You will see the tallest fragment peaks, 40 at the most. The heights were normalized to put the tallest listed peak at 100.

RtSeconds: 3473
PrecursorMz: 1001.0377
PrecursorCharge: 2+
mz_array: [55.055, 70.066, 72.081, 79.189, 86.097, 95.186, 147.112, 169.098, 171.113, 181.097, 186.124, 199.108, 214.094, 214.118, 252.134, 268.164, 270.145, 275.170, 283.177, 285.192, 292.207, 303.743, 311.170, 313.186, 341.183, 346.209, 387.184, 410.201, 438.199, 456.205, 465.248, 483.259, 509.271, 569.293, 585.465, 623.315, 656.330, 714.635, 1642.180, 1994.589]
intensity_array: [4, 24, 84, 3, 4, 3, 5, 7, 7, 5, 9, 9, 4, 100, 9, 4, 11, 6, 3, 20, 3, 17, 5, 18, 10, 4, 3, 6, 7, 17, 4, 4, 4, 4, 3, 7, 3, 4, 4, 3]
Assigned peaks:
147.112	y1
275.170	y3
346.209	y4
509.271	y5
623.315	y6
214.118	b3
313.186	b4
186.124	a3
285.192	a4
171.113	internal PT-28
181.097	internal PT-18
199.108	internal PT
252.134	internal PTA-18
270.145	internal PTA
341.183	internal PTAA
387.184	internal ADLS
456.205	internal PTAAD
569.293	internal PTAADL
70.066	immonium P
72.081	immonium V
86.097	immonium L/I
Match: GGVVPTAADLSPLTVNYAGAK
ID confidence: 0.90
Formula: C89H145N23O29; Precursor error: +1.5 ppm; Share of listed intensity explained: 80%; Bonds covered: 7 of 20; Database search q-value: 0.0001; Source protein: Phosphoribosylamine--glycine ligase (purD, A0A3F3H1I1); Location: 343-363; Species: Fructobacillus tropaeoli; Measured neutral mass: 2000.061 Da; Order not shown by the fragments: G1-V3, P5-V15, G19-A20

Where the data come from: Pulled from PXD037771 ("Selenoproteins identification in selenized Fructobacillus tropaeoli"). Sample organism: Fructobacillus tropaeoli. Experimental condition: strain: CRL 2034; material: cell-free extract; medium: MRSf; time: 24 h growth; extract: size-exclusion chromatography selenium peak fraction, trypsin digest. The peptides result from digestion with trypsin. Instrument: Q Exactive HF, HCD.